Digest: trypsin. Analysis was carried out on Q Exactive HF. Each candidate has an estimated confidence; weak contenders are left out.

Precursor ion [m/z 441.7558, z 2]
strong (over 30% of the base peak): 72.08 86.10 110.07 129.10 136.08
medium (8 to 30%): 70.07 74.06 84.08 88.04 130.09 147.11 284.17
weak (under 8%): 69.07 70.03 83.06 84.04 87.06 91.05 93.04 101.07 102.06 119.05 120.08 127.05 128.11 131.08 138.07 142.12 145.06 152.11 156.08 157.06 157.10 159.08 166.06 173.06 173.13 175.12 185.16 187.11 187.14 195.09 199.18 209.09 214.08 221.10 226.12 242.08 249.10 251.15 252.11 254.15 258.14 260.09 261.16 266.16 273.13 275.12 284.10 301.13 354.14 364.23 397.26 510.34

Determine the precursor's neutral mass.
With 1.00728 as the proton mass, (m/z − 1.00728) × 2 = 881.497 Da.

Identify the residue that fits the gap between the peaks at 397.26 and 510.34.
The gap comes to 113.08. The residue that fits is leucine or isoleucine (L/I), residue mass 113.08.

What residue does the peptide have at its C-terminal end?
The residue is lysine (K).

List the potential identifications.
#1 DGSIILHK: near certain, 99%

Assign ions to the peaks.
  84.08 Imm-K-17
  86.10 Imm-L/I
  88.04 a1
  110.07 Imm-H
  129.10 y1-18
  130.09 y1-17
  145.06 a2
  147.11 y1
  173.06 b2
  242.08 b3-18
  251.15 LH internal
  258.14 GSI internal
  260.09 b3
  266.16 y2-18
  284.17 y2
  364.23 ILH internal
  397.26 y3
  510.34 y4

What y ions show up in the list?
y1, y2, y3 and y4.